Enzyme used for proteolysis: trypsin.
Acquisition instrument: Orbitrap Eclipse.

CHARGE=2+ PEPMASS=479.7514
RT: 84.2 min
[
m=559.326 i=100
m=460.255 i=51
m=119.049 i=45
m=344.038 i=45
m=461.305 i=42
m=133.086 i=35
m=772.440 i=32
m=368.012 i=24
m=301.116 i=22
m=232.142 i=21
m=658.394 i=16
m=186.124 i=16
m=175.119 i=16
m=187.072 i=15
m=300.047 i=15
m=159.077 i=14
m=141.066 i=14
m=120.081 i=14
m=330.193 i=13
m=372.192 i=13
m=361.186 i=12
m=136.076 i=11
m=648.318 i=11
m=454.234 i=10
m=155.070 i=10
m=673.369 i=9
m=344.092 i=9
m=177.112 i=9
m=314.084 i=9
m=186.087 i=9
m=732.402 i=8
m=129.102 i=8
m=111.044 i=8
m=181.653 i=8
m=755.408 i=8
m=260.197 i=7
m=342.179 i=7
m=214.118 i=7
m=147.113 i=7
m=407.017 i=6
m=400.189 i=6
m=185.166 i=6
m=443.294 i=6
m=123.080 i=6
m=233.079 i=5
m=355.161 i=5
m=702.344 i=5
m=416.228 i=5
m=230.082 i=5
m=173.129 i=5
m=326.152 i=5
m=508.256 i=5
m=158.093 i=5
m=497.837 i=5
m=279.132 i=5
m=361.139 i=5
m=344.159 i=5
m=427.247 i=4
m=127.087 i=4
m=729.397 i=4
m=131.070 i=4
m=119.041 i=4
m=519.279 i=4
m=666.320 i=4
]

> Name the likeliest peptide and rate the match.
- GENVVVEGR (prob. 0.99)

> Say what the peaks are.
158.093 y1-NH3, 159.077 a2, 175.119 y1, 187.072 b2, 232.142 y2, 301.116 b3, 344.159 y3-NH3, 361.186 y3, 372.192 a4, 400.189 b4, 460.255 y4, 559.326 y5, 658.394 y6, 755.408 y7-NH3, 772.440 y7

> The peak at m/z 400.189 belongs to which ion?
The signal at m/z 400.189 is annotated b4: the first 4 residues (GENV), charge 1+.

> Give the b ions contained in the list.
b2, b3 and b4.